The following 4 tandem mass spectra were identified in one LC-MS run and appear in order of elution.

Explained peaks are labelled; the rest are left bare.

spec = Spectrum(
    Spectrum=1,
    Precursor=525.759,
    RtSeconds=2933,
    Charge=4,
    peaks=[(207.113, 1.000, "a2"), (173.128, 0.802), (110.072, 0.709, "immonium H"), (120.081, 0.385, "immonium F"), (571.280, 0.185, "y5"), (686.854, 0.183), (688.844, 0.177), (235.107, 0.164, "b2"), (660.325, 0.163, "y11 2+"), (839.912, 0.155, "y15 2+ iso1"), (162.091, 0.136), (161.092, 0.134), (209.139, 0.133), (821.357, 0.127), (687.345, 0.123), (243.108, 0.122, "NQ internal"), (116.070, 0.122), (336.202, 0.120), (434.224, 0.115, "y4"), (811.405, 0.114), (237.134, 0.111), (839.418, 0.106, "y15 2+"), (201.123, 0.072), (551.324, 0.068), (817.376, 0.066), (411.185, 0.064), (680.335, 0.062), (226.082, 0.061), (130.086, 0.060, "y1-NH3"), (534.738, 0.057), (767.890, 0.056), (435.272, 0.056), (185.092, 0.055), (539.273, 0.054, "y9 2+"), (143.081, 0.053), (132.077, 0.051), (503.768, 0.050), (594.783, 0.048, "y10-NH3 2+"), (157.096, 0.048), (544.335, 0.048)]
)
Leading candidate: SFTSGSTLNQHQQIHTGEK - fairly confident, 90%
Order taken from the database: S1-F2, T3-S4, G5-L8, N9-Q10, H11-I14, T16-K19

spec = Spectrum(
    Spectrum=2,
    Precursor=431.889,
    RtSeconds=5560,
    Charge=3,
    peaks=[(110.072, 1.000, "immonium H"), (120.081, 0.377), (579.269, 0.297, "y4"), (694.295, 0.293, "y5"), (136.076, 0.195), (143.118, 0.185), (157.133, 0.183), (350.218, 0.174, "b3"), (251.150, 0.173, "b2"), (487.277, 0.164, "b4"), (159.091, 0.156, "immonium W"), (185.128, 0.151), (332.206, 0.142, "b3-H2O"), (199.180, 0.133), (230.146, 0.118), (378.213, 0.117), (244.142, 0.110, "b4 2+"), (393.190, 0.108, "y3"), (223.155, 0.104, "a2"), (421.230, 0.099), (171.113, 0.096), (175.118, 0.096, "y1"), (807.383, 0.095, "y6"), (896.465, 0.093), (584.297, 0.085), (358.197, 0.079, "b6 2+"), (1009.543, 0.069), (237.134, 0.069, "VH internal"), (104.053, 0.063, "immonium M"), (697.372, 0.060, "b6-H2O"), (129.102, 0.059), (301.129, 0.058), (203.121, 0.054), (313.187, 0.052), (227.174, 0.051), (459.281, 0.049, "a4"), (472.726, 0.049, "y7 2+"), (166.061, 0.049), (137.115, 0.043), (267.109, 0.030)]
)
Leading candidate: HLVHLDWMSR - confident, 99%
Order taken from the database: H1-L2, M8-S9

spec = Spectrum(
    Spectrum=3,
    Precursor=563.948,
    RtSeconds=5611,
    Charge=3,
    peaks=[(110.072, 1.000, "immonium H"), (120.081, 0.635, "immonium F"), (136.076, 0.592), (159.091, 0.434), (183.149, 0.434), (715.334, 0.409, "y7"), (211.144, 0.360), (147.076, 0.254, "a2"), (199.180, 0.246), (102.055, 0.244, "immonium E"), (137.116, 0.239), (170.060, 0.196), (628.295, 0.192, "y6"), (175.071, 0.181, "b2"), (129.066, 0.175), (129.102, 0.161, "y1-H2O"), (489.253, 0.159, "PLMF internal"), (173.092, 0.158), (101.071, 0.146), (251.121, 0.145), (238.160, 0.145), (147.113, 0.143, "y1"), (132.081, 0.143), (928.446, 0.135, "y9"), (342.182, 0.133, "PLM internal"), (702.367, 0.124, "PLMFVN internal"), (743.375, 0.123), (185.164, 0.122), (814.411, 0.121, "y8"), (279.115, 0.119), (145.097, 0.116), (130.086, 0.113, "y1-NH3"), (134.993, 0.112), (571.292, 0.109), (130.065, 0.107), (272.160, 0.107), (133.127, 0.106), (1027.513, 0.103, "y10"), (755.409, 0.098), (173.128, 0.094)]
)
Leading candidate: SSPLMFVNVSGSHEAK - confident, 99%
Order taken from the database: P3-F6, G11-A15

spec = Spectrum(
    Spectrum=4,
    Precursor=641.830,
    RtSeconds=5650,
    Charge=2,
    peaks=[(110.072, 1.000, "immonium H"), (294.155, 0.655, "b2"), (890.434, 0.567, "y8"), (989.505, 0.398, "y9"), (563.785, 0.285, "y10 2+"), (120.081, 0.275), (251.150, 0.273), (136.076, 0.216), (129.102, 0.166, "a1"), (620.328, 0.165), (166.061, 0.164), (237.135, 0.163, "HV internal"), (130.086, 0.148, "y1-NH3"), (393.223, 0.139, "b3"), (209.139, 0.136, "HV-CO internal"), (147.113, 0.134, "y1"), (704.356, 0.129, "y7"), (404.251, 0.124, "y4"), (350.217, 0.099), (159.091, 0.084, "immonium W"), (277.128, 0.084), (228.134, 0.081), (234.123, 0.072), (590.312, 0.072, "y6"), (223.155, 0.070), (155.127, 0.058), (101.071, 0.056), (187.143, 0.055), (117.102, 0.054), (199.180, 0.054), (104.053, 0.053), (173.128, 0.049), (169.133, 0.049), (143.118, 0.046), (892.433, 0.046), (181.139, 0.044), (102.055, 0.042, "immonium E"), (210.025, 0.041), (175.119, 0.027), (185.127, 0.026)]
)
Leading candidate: (+43.01)-IHVWNGESGIK - confident, 99%
Order taken from the database: G6-E7, S8-I10

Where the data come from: The sample derives from Homo sapiens. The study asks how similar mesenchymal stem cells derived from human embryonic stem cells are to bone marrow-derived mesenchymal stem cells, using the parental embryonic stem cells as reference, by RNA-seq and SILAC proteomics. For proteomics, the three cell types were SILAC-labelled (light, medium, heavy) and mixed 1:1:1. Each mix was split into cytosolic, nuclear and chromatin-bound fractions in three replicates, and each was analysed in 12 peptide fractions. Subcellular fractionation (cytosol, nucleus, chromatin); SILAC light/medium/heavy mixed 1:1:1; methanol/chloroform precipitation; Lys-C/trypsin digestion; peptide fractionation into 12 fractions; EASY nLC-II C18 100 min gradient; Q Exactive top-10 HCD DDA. Sample details: material: cultured cells; method: SILAC triplex (light, medium, heavy), Q Exactive HCD DDA; mixed cell types: embryonic stem cells, embryonic stem cell-derived MSC, bone marrow-derived MSC; extract: nuclear protein fraction; fraction: 8. The proteins had been digested by trypsin. The peptide ions were fragmented by HCD.